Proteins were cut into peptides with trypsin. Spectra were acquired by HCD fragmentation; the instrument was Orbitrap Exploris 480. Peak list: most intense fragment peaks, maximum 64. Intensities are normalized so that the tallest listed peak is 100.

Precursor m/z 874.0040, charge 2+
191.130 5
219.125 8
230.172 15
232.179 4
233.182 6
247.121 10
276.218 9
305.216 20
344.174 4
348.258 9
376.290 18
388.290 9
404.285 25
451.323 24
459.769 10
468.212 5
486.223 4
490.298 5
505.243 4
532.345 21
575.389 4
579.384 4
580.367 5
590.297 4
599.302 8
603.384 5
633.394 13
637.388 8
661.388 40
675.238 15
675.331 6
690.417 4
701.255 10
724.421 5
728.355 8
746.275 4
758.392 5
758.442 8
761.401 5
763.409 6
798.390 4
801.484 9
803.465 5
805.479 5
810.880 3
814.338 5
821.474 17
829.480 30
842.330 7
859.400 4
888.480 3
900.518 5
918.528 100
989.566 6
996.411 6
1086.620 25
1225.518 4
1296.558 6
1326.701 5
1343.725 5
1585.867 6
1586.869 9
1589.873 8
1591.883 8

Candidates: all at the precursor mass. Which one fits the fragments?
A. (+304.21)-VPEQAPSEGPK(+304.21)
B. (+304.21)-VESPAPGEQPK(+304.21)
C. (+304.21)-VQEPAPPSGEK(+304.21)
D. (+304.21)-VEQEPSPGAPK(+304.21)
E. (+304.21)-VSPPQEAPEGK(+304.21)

Option C. Matched b and y ions per candidate: 9 for A, 4 for B, 15 for C, 5 for D and 5 for E.

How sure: 99%
Fragment ions: 305.216 intact tag; 376.290 a1; 404.285 b1; 451.323 y1; 459.769 y6(2+); 468.212 int. PPSGE; 532.345 b2; 580.367 y2; 633.394 a3; 637.388 y3; 661.388 b3; 724.421 y4; 758.442 b4; 801.484 a5; 803.465 y5-H2O; 821.474 y5; 829.480 b5; 900.518 y6-H2O; 918.528 y6; 989.566 y7; 1086.620 y8; 1326.701 y10-NH3; 1343.725 y10